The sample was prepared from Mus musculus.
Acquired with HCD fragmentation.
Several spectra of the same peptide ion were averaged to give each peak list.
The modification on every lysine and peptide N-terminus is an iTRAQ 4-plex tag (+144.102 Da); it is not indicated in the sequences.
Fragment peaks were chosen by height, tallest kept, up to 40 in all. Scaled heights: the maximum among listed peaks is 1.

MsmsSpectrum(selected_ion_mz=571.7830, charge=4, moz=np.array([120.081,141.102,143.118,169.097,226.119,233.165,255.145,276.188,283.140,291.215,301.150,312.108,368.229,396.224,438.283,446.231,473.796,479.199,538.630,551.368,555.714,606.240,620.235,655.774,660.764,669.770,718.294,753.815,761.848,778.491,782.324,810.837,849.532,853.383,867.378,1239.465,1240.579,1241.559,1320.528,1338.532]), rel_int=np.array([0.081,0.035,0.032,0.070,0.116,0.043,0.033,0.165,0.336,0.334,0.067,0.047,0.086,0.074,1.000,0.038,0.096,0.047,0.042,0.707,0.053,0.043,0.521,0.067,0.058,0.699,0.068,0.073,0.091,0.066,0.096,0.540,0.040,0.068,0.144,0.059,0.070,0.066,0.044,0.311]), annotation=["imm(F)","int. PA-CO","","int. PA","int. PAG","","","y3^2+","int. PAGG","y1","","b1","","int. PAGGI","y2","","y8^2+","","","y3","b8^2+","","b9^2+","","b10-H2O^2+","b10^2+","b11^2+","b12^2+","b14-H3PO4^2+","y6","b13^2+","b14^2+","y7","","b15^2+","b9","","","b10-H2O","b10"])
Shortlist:
* S[Phospho]PDREDGEEVPAGGILFK: 99%
Formula: C91[13C]6H155N24[15N]2O35P; Theoretical neutral mass: 2283.1028 Da; Explained intensity: 89%; Organism: Mus musculus; Residues the ladder does not order: P2-E8